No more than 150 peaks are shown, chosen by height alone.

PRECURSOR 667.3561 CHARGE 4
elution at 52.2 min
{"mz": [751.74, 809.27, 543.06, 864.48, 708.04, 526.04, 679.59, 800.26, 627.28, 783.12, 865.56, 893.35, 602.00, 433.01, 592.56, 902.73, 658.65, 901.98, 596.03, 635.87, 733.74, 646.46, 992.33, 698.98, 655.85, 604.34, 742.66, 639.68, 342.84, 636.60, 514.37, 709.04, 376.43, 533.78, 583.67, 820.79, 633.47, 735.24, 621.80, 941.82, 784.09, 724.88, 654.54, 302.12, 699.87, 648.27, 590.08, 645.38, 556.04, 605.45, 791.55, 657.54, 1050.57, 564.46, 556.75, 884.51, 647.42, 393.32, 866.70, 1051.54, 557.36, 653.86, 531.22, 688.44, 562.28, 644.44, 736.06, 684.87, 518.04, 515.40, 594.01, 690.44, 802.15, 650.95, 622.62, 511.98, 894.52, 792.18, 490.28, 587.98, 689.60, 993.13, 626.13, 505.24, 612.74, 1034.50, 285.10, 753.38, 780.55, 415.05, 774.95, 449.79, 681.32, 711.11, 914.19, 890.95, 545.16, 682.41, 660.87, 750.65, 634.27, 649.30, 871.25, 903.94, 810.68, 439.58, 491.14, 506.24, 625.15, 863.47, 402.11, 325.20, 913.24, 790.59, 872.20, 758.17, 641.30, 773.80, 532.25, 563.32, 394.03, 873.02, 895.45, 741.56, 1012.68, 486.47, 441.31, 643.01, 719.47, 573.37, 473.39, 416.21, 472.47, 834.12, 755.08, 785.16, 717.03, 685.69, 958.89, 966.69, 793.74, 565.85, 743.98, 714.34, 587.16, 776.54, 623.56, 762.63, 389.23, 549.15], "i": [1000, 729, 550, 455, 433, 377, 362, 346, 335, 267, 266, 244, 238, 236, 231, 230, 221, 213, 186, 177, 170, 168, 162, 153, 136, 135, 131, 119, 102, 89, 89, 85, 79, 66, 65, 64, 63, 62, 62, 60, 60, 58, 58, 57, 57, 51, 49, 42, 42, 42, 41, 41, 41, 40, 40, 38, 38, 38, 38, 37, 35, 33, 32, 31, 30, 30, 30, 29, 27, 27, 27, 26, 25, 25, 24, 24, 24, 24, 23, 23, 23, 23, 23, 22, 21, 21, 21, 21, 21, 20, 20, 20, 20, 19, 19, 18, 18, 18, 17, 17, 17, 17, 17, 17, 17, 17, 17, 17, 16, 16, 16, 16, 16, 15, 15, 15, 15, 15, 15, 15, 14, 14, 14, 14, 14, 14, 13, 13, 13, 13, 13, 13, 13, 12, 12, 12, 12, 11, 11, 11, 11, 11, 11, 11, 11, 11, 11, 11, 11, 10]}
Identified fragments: 751.74 -> y13^2, 809.27 -> y14^2, 543.06 -> y8^2, 864.48 -> b6, 708.04 -> y12^2, 526.04 -> b7^2, 679.59 -> y11^2, 627.28 -> y3, 783.12 -> b13-18^2, 865.56 -> b6 iso1, 602.00 -> y15^3, 592.56 -> y9^2, 901.98 -> y15^2, 635.87 -> y10^2, 646.46 -> b10-18^2, 992.33 -> b17^2, 698.98 -> b11^2 or y12-18^2, 604.34 -> b4, 742.66 -> b12^2 or y13-18^2, 639.68 -> y16^3, 342.84 -> y4^2, 514.37 -> y7^2, 605.45 -> b4 iso1, 1050.57 -> b7, 490.28 -> y2, 505.24 -> b3
Proposed sequence: (tmt)-FGAVFLWDSGSSVGEITGHNK(tmt)
P(correct): 99%
Mods: a TMT 6/10/11-plex tag on the N-terminus and a TMT 6/10/11-plex tag on K21; Formula: C116[13C]8H186N28[15N]2O35; Theoretical neutral mass: 2665.3906 Da; Precursor mass error: +1.8 ppm; Residues the ladder does not order: F1-A3, E15-T17, N20-K21

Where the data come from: The sample was obtained from Homo sapiens. Digestion protease: trypsin. Instrument: Orbitrap Fusion, CID. Fragment m/z values are accurate only to about 0.5.